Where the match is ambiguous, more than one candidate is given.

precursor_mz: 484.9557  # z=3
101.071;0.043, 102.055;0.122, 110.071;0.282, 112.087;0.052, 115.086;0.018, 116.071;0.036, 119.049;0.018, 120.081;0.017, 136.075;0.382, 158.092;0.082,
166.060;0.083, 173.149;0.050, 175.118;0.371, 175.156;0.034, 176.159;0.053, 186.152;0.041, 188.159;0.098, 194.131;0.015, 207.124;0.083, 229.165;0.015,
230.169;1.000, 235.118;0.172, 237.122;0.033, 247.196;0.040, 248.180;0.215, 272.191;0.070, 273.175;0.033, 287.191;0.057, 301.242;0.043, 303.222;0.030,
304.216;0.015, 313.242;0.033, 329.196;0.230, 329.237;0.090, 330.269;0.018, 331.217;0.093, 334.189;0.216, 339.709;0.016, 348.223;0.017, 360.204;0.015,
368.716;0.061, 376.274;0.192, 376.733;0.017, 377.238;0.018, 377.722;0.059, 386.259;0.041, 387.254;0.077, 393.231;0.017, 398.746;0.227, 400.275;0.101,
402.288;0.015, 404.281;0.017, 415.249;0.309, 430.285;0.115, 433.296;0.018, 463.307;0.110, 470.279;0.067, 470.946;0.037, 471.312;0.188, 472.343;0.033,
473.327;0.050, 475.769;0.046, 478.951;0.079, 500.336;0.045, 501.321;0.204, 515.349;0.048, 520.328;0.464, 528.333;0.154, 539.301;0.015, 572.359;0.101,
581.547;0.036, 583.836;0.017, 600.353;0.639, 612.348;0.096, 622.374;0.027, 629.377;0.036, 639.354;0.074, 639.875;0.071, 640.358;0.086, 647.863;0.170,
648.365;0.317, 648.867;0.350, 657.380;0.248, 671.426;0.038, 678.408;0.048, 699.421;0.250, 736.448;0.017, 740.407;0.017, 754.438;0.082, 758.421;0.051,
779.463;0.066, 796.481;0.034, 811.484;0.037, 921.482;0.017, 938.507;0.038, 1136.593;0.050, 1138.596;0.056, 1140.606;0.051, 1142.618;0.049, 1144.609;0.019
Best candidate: [+229.1629]-VAAEVPHGSK[+229.1629], almost certain, 99%
Molecular formula: C59[13C]8H111N15[15N]2O18 | Intensity explained: 46% | Order taken from the database: none
Matched peaks: y1 = 376.274, y2 = 463.307, y3 = 520.328, y4 = 657.380, y4 2+ = 329.196, y5 = 754.438, y5 2+ = 377.722, b1 = 329.237, b2 = 400.275, b3 = 471.312, b4 = 600.353, b5 = 699.421, b6 = 796.481, b9 2+ = 539.301, y4-NH3 = 640.358, y5-H2O 2+ = 368.716, a1 = 301.242, a4 = 572.359, a5 = 671.426, p-H2O 3+ = 478.951, int(VPH) = 334.189, immonium E = 102.055, immonium H = 110.071, cleaved tag = 230.169

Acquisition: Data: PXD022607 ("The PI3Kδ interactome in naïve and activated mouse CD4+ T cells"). Organism: Mus musculus. Conditions of this sample: material: CD4+ T cell blasts; extract: streptavidin affinity purification; mixed: p110δ-AviTag vs control pull-down, unstimulated vs TCR-stimulated. Peptides were generated by digestion with trypsin. Fragmentation by HCD; spectra measured on Q Exactive Plus.